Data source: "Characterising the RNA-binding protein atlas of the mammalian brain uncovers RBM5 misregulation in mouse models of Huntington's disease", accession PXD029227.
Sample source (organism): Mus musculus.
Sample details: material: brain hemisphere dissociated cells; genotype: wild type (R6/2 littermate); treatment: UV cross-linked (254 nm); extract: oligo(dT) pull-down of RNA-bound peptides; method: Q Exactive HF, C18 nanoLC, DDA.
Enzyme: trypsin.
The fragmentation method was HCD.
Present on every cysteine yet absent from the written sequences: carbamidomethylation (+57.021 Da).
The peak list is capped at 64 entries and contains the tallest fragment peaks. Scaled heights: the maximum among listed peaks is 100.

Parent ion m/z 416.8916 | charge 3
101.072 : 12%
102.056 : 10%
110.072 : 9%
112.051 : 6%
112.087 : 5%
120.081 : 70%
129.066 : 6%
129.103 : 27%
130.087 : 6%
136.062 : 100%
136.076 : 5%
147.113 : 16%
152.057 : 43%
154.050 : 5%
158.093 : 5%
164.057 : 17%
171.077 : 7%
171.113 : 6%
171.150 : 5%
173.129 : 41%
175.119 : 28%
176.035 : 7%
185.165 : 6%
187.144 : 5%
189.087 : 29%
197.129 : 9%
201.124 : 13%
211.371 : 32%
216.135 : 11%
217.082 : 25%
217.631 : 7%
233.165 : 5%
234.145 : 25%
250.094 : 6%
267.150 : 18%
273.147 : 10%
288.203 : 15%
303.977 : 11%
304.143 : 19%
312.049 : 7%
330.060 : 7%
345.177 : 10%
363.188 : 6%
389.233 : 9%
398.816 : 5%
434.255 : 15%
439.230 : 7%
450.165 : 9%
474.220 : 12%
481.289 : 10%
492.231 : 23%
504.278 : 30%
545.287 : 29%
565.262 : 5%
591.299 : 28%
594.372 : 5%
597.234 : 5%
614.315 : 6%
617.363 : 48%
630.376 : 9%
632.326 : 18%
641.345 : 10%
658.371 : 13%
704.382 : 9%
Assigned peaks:
m/z 147.113: y1 +K
m/z 234.145: y2 +S
m/z 363.188: y3 +E
m/z 492.231: y4 +E
m/z 591.299: y5 +V
m/z 704.382: y6 +L
m/z 304.143: b2 +RM[Oxidation]
m/z 545.287: b4 +LQ
m/z 273.147: b4²⁺
m/z 658.371: b5 +L
m/z 129.103: y1-H2O
m/z 130.087: y1-NH3
m/z 216.135: y2-H2O
m/z 345.177: y3-H2O
m/z 474.220: y4-H2O
m/z 481.289: b4-CH4SO
m/z 594.372: b5-CH4SO
m/z 641.345: b5-NH3
m/z 389.233: a3
m/z 630.376: a5
m/z 101.072: imm(Q)
m/z 102.056: imm(E)
m/z 112.087: imm(R-NH3)
Peptide: RM[Oxidation]LQLVEESK
Certainty: 0.99
Competing matches: n/a
Modified residues: oxidation on M2; Calculated monoisotopic mass: 1247.6544 Da; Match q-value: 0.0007; From protein: Synaptosomal-associated protein 25 (Snap25, P60879); Precursor neutral mass: 1247.653 Da